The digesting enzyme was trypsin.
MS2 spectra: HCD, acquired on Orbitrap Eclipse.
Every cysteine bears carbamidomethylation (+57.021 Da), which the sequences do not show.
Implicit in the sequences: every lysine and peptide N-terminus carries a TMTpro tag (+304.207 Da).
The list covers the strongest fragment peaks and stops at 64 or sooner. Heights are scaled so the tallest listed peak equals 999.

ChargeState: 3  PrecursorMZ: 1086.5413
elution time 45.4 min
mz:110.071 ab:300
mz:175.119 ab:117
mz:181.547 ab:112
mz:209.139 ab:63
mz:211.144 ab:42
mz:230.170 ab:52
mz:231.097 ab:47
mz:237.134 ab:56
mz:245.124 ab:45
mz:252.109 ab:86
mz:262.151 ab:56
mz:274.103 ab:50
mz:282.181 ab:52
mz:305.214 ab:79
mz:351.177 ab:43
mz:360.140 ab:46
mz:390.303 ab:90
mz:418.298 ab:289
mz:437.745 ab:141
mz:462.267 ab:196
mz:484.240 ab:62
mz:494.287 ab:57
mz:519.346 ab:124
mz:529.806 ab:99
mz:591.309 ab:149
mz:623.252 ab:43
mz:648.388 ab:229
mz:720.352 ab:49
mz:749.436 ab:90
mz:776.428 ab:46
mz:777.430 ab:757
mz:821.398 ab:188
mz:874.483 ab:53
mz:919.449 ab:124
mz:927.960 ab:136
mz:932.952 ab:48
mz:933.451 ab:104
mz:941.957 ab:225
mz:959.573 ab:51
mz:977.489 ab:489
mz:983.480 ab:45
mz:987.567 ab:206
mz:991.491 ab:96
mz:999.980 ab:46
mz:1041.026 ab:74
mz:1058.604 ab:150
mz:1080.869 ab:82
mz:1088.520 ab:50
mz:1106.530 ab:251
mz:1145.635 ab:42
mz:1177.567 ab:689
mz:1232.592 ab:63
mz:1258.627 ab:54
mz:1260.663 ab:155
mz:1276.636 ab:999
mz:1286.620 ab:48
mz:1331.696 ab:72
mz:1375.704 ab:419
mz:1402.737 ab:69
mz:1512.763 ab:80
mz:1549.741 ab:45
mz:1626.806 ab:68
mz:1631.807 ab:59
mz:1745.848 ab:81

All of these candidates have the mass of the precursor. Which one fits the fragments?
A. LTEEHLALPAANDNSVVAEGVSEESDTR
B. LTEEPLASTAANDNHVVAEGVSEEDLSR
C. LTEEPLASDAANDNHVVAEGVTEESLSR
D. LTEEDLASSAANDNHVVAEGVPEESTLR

Result: C, LTEEPLASDAANDNHVVAEGVTEESLSR.

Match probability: 99%
Fragment assignments: imm. H (110.071), y_1 (175.119), internal HV-CO (209.139), internal PL (211.144), internal TE (231.097), internal HV (237.134), y_2-NH3 (245.124), internal NH (252.109), y_2 (262.151), internal ASD (274.103), internal PLA (282.181), cleaved tag (305.214), internal NHV (351.177), internal TEE (360.140), a_1 (390.303), b_1 (418.298), y_4 (462.267), internal PLASD (484.240), b_2 (519.346), y_5 (591.309), b_3 (648.388), y_6 (720.352), a_4 (749.436), b_4 (777.430), y_7 (821.398), b_5 (874.483), b_15-H2O^2+ (932.952), b_15-NH3^2+ (933.451), b_15^2+ (941.957), a_6 (959.573), y_9 (977.489), b_6 (987.567), b_16^2+ (991.491), b_17^2+ (1041.026), b_7 (1058.604), prec-NH3^3+ (1080.869), y_10-H2O (1088.520), y_10 (1106.530), b_8 (1145.635), y_11 (1177.567), y_24-NH3^2+ (1232.592), y_12-H2O (1258.627), b_9 (1260.663), y_12 (1276.636), b_10 (1331.696), y_13 (1375.704), b_11 (1402.737), y_14 (1512.763), y_15 (1626.806), b_13 (1631.807), b_14 (1745.848)